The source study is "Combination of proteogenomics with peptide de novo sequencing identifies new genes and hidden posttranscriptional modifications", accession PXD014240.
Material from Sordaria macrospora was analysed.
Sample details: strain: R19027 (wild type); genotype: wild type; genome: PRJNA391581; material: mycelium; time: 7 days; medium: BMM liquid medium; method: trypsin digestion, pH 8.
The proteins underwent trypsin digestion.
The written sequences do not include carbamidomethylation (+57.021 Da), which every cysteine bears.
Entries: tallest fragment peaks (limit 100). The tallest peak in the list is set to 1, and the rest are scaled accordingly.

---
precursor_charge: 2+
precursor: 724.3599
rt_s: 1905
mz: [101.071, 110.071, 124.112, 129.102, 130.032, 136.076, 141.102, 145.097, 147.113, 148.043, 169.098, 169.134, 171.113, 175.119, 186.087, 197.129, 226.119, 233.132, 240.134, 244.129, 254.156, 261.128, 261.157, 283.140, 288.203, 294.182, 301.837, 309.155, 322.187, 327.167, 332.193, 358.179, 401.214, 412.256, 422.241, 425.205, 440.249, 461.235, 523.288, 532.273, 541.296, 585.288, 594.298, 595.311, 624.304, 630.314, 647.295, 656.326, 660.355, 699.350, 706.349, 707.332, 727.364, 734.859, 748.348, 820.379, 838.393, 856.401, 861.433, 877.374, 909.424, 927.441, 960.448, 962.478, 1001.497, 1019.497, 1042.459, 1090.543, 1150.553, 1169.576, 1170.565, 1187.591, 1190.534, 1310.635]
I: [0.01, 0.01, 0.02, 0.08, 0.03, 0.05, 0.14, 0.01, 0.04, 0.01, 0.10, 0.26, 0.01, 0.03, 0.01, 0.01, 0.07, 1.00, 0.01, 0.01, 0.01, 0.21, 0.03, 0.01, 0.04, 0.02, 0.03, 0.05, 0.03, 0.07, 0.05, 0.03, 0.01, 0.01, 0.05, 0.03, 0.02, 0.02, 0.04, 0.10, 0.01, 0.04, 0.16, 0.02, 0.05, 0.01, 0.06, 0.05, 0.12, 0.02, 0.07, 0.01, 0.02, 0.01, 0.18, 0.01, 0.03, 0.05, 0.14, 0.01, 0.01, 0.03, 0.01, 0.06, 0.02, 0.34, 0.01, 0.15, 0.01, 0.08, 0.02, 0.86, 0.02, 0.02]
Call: M[Oxidation]LPAGTITDAEANK
Posterior probability: 99%
Competing matches: nothing close
PTMs: oxidation on M1
Elemental formula: C60H102N16O23S
Calculated mass: 1446.7024 Da
Precursor error: +1.9 ppm
Bond coverage: 12 of 13
Source protein: Importin N-terminal domain-containing protein (SMACR_00993, A0A8S8ZHG6)
Location: 905-918
Organism: Sordaria macrospora
Precursor neutral mass: 1446.705 Da
Order not fixed by the main ion series: M1-L2
Identified fragments: 129.102 = y1-H2O, 141.102 = int(PA-CO), 147.113 = y1, 169.098 = int(PA), 186.087 = int(AN), 197.129 = b2-CH4SO, 226.119 = int(PAG), 233.132 = a2, 244.129 = y2-NH3, 261.128 = b2, 261.157 = y2, 294.182 = b3-CH4SO, 327.167 = int(PAGT), 332.193 = y3, 358.179 = b3, 422.241 = b5-CH4SO, 440.249 = int(PAGTI), 461.235 = y4, 523.288 = b6-CH4SO, 532.273 = y5, 541.296 = int(PAGTIT), 585.288 = y12-H2O^2, 594.298 = y12^2, 647.295 = y6, 748.348 = y7, 861.433 = y8, 962.478 = y9, 1001.497 = y10-H2O, 1019.497 = y10, 1090.543 = y11, 1169.576 = y12-H2O, 1170.565 = y12-NH3, 1187.591 = y12